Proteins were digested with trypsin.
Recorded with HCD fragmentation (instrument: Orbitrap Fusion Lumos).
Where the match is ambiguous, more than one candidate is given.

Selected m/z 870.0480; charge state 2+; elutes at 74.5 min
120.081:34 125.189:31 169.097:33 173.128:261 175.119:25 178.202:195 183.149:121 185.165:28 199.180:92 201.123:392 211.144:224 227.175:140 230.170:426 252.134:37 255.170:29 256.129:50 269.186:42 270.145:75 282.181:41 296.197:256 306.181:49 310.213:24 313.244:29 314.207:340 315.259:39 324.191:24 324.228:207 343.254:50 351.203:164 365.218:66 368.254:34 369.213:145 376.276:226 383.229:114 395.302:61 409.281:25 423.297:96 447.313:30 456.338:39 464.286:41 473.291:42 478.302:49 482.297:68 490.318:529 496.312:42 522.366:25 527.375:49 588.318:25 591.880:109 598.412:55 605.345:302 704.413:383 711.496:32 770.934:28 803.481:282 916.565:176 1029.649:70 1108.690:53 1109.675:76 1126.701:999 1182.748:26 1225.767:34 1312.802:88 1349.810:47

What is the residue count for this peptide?
14 residues long.

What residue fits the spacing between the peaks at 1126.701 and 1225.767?
Observed 99.066, residue mass 99.068, matched to valine (V).

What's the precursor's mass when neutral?
By the relation M = (m/z − 1.00728) × 2, M is 1738.081 Da.

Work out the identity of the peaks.
376.276 -> y1 +K(+229.16), 490.318 -> y2 +N, 605.345 -> y3 +D, 704.413 -> y4 +V, 803.481 -> y5 +V, 916.565 -> y6 +L, 1029.649 -> y7 +L, 1126.701 -> y8 +P, 1225.767 -> y9 +V, 1312.802 -> y10 +S, 201.123 -> b2 +SI, 314.207 -> b3 +L, 473.291 -> y2-17, 588.318 -> y3-17, 1108.690 -> y8-18, 1109.675 -> y8-17, 296.197 -> b3-18, 409.281 -> b4-18, 496.312 -> b5-18, 173.128 -> a2, 183.149 -> internal PL-28, 199.180 -> internal IL-28, 211.144 -> internal PL, 227.175 -> internal IL, 310.213 -> internal VPL, 324.228 -> internal PLL, 423.297 -> internal VPLL, 522.366 -> internal PLLVV, 230.170 -> tag ion

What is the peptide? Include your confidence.
1. SILLSVPLLVVDNK(+229.16) - near certain

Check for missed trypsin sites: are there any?
No missed cleavages.